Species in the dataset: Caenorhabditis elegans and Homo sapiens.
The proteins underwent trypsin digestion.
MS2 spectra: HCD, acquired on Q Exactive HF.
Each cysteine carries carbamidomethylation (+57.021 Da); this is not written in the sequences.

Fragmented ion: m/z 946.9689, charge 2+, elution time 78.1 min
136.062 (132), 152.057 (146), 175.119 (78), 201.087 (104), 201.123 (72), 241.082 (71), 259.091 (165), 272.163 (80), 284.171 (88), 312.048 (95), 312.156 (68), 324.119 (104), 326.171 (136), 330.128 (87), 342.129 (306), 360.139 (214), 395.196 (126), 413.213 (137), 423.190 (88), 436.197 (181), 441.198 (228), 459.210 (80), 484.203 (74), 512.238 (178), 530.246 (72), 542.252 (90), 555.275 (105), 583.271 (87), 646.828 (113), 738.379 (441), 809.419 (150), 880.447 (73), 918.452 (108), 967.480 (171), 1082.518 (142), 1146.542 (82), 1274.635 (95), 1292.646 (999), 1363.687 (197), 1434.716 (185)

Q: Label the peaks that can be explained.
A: 284.171 y2 +HK; 413.213 y3 +E; 542.252 y4 +E; 738.379 y6 +PV; 809.419 y7 +A; 880.447 y8 +A; 967.480 y9 +S; 1082.518 y10 +D; 1292.646 y12 +PL; 646.828 y12(2+); 1363.687 y13 +A; 1434.716 y14 +A; 259.091 b2 +EE; 360.139 b3 +T; 459.210 b4 +V; 530.246 b5 +A; 395.196 y3-H2O; 1274.635 y12-H2O; 241.082 b2-H2O; 342.129 b3-H2O; 441.198 b4-H2O; 512.238 b5-H2O; 583.271 b6-H2O; 201.123 int TV; 326.171 int PLD; 555.275 int PLDSAA

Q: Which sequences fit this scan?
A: EETVAAPLDSAAPVEEHK, probability 99%

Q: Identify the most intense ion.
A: At m/z 1292.646 the ion is y12, which denotes the last 12 residues (PLDSAAPVEEHK), charge 1+.

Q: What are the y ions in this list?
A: y2, y3, y4, y6, y7, y8, y9, y10, y12, y13 and y14.